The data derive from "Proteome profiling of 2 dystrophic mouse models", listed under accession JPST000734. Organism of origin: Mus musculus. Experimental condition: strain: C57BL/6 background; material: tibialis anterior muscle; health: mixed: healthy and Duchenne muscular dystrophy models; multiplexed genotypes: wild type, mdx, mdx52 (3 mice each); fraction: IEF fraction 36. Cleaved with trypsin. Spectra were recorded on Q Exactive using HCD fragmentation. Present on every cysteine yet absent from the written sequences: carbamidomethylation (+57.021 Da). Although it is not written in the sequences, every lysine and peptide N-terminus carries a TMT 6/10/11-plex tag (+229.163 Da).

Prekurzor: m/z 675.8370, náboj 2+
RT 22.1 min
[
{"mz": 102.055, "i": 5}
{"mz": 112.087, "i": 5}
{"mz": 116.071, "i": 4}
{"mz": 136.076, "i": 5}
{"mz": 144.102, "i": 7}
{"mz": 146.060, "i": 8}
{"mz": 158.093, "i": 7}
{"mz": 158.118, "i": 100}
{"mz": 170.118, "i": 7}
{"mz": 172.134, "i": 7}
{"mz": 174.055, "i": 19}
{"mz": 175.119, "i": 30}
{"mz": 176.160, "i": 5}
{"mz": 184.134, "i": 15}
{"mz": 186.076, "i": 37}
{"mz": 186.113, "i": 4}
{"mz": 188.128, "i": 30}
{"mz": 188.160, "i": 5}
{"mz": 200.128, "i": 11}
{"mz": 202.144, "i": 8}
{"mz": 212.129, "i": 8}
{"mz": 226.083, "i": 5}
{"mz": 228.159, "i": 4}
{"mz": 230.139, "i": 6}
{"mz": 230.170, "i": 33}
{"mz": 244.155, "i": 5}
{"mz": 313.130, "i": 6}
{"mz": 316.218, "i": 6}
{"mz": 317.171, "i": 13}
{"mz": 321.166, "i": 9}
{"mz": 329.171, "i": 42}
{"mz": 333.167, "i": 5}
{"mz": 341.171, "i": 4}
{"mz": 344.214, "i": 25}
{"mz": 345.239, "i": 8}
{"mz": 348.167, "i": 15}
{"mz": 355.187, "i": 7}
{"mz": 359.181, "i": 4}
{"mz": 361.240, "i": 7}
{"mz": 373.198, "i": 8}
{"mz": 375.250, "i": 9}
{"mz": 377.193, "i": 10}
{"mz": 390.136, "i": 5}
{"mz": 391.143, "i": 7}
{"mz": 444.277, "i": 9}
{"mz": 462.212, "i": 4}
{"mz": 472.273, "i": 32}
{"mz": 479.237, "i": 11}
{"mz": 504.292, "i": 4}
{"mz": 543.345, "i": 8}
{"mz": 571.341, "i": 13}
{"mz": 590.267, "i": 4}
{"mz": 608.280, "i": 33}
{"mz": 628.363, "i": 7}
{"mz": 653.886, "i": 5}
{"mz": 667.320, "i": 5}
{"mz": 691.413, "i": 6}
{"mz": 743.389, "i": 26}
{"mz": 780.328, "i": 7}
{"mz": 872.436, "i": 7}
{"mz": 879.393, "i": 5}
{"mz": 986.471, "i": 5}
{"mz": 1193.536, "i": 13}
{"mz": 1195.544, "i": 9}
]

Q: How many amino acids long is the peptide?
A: Length: 9 residues.

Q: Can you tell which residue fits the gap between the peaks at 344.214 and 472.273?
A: The difference is 128.059, which corresponds to glutamine (Q), residue mass 128.059.

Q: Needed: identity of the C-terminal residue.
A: Arginine, R.

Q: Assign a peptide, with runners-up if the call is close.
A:
#1 NQVGDENW(kyn)R (fairly confident)

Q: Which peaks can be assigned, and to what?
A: 102.055 [imm E], 112.087 [imm R-NH3], 158.093 [y1-NH3], 175.119 [y1], 230.170 [whole tag], 316.218 [a1], 344.214 [b1], 348.167 [y2-NH3], 444.277 [a2], 462.212 [y3-NH3], 472.273 [b2], 479.237 [y3], 543.345 [a3], 571.341 [b3], 590.267 [y4-H2O], 608.280 [y4], 628.363 [b4], 667.320 [p-NH3++], 743.389 [b5], 780.328 [y6], 872.436 [b6], 879.393 [y7], 986.471 [b7]